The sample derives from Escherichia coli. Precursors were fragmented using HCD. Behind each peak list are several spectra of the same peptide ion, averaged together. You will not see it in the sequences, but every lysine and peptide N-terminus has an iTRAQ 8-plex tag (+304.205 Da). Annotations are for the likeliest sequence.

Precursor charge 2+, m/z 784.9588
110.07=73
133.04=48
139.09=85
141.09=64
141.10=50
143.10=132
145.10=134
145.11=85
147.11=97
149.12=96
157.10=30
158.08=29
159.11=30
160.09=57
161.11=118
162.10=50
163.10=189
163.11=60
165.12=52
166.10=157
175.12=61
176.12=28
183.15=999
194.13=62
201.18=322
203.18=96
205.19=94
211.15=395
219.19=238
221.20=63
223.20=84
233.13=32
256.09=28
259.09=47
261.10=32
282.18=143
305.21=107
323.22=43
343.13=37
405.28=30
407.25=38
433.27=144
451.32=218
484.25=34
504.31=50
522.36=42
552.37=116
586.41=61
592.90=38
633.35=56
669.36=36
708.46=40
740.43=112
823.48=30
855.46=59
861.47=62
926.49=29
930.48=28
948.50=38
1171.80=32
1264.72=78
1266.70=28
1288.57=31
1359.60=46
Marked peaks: y1 at 451.32 | y2 at 522.36 | y4 at 708.46 | y5 at 823.48 | b1 at 433.27 | b2 at 504.31 | b3 at 633.35 | b5 at 861.47 | b6 at 948.50 | b6-H2O at 930.48 | a1 at 405.28 | tag ion at 305.21
Candidates:
1) QAELDSVAK - strong
Modifications: only the fixed ones
Intensity explained: 14%
Cleavages seen: 8 of 8
Stretches of unproven order: none